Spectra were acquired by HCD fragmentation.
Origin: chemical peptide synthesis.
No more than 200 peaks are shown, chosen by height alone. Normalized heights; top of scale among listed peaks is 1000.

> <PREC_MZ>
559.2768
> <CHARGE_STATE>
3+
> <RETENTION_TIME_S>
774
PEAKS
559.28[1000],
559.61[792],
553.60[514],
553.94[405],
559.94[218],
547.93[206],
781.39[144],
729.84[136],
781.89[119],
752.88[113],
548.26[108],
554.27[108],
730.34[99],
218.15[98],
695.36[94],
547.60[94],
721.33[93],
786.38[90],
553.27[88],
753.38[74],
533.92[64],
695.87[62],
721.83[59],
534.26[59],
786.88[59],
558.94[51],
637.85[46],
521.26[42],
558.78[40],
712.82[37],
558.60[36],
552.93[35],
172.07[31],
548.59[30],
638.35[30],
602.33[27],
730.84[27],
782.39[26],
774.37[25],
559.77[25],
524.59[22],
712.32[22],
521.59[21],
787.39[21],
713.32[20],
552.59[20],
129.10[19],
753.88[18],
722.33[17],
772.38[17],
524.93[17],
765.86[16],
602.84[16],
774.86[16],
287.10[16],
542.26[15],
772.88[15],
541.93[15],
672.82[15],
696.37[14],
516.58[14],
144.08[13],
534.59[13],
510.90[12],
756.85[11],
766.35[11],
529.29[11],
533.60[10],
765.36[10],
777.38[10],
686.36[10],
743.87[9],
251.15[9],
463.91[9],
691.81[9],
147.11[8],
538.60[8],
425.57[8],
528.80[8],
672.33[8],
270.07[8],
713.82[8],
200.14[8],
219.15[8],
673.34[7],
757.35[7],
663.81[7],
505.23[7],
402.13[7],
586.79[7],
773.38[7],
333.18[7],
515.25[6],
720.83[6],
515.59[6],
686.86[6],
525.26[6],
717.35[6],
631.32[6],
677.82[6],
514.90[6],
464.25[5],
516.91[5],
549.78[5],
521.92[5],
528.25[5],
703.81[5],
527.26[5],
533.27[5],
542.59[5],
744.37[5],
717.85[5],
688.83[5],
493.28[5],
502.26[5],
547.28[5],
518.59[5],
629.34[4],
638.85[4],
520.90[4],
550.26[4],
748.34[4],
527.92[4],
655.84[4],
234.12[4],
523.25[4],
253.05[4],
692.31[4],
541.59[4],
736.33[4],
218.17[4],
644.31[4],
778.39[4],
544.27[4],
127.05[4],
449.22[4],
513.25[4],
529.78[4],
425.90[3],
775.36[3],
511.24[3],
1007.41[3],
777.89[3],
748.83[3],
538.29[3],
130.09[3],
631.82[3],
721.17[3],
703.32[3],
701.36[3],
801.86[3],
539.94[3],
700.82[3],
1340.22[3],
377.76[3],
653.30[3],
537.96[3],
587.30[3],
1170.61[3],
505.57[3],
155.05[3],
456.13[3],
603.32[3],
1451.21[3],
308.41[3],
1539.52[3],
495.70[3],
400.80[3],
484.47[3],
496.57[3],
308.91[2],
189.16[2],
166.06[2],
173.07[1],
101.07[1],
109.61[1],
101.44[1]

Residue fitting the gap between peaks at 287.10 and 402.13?
The residue mass of aspartate (D) is 115.03, which matches the gap of 115.03.

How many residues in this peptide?
Residues: 15.

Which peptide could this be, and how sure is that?
NGDDAFAKRPRDDAK [0.99]

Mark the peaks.
129.10 is y1-H2O, 130.09 is y1-NH3, 144.08 is a2, 147.11 is y1, 155.05 is b2-NH3, 172.07 is b2, 173.07 is b2 isotope, 200.14 is y2-H2O, 218.15 is y2, 219.15 is y2 isotope, 270.07 is b3-NH3, 287.10 is b3, 333.18 is y3, 402.13 is b4, 456.13 is b5-NH3, 463.91 is y12+++, 464.25 is y12+++ isotope, 493.28 is y8++, 502.26 is y13+++, 521.26 is y14+++, 521.59 is y14+++ isotope, 521.92 is y14+++ 2nd isotope, 528.25 is b10-NH3++, 528.80 is y9++, 553.27 is precursor-H2O+++, 553.60 is precursor-NH3+++, 553.94 is precursor-NH3+++ isotope, 554.27 is precursor-NH3+++ 2nd isotope, 559.28 is precursor+++, 559.61 is precursor+++ isotope, 559.94 is precursor+++ 2nd isotope, 602.33 is y10++, 602.84 is y10++ isotope, 629.34 is y11-NH3++, 637.85 is y11++, 638.35 is y11++ isotope, 663.81 is b12-NH3++, 672.33 is b12++, 686.36 is y12-H2O++, 686.86 is y12-H2O++ isotope, 695.36 is y12++, 695.87 is y12++ isotope, 696.37 is y12++ 2nd isotope, 701.36 is y6, 720.83 is b13-H2O++, 721.33 is b13-NH3++, 721.83 is b13-NH3++ isotope, 722.33 is b13-NH3++ 2nd isotope, 729.84 is b13++, 730.34 is b13++ isotope, 730.84 is b13++ 2nd isotope, 743.87 is y13-H2O++, 744.37 is y13-H2O++ isotope, 752.88 is y13++, 753.38 is y13++ isotope, 753.88 is y13++ 2nd isotope, 756.85 is b14-NH3++, 757.35 is b14-NH3++ isotope, 765.36 is b14++, 765.86 is b14++ isotope, 766.35 is b14++ 2nd isotope, 772.38 is y14-H2O++, 772.88 is y14-H2O++ isotope, 773.38 is y14-H2O++ 2nd isotope, 781.39 is y14++, 781.89 is y14++ isotope, 782.39 is y14++ 2nd isotope